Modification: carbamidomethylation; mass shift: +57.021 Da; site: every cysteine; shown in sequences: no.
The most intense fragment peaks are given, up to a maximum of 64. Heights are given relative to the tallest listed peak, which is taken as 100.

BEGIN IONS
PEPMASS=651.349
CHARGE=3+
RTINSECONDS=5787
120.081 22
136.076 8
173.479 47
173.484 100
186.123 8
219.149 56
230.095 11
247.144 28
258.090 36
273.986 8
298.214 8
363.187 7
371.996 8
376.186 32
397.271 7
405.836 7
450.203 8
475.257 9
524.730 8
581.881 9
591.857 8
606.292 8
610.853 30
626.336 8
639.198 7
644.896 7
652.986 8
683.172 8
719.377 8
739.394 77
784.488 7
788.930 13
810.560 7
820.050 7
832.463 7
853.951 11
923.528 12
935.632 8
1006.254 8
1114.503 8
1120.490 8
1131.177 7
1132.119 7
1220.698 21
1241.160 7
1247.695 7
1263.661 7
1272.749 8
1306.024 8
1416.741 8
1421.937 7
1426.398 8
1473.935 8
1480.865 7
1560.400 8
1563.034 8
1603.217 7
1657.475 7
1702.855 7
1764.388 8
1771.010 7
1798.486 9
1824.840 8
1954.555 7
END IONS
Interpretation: FVEVPCPSIVHAGDAIIK - fairly high
Mods: only the fixed ones
Monoisotopic mass: 1951.0237 Da
Explained intensity: 35%
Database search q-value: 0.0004
Protein match: Enoyl reductase (ER) domain-containing protein (CHLRE_10g431550v5, A8IB95)
Neutral mass: 1951.025 Da
Marked peaks:
immonium F 120.081
a2 219.149
b2 247.144
internal-AII 298.214
b3 376.186
b4 475.257
y12(2+) 610.853
y14(2+) 739.394
y15(2+) 788.930
y9 923.528
y12 1220.698

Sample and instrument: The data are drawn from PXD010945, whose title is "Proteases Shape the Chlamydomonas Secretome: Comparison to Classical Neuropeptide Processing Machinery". The origin of the sample is Chlamydomonas reinhardtii. Sample conditions: material: soluble secretome of mating gametes; extract: SDS-PAGE gel slice, tryptic digest. The proteins were cleaved with trypsin. Acquisition: HCD on Orbitrap Fusion.